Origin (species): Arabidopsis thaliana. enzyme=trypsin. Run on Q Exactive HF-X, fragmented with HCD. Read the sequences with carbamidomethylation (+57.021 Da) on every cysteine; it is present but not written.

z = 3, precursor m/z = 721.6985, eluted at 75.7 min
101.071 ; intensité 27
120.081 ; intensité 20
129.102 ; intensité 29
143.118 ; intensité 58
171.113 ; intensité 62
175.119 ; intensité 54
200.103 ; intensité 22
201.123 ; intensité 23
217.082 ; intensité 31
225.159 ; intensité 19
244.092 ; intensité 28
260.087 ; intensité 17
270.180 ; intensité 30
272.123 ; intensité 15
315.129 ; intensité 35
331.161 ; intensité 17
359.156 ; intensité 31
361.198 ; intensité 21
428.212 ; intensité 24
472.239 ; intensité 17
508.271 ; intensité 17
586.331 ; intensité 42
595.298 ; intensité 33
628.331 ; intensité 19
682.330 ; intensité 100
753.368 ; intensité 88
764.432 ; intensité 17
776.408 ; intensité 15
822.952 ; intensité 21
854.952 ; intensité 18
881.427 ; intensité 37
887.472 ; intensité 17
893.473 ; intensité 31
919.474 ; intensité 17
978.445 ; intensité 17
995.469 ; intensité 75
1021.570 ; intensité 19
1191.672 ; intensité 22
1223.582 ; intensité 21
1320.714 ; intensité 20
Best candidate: GLVSDGVIAQDINQASSFWR (prob. 99%)
PTMs: none | Calculated monoisotopic mass: 2162.0756 Da | Precursor error: -0.9 ppm | Explained intensity: 71% | Bonds covered: 13 of 19 | Precursor neutral mass: 2162.074 Da | Order taken from the database: G1-L2, S4-D5, G6-V7, I8-Q10, D11-I12
Fragment annotation: 101.07 [Imm-Q] | 120.08 [Imm-F] | 143.12 [a2+] | 171.11 [b2+] | 175.12 [y1+] | 200.10 [int(AQ)] | 244.09 [int(QD)] | 260.09 [int(SDG)] | 270.18 [b3+] | 272.12 [int(DGV)] | 315.13 [int(AQD)] | 359.16 [int(VSDG)] | 361.20 [y2+] | 428.21 [int(IAQD)] | 472.24 [b5+] | 508.27 [y3+] | 595.30 [y4+] | 628.33 [b7+] | 682.33 [y5+] | 753.37 [y6+] | 881.43 [y7+] | 978.45 [y8-NH3+] | 995.47 [y8+] | 1223.58 [y10+]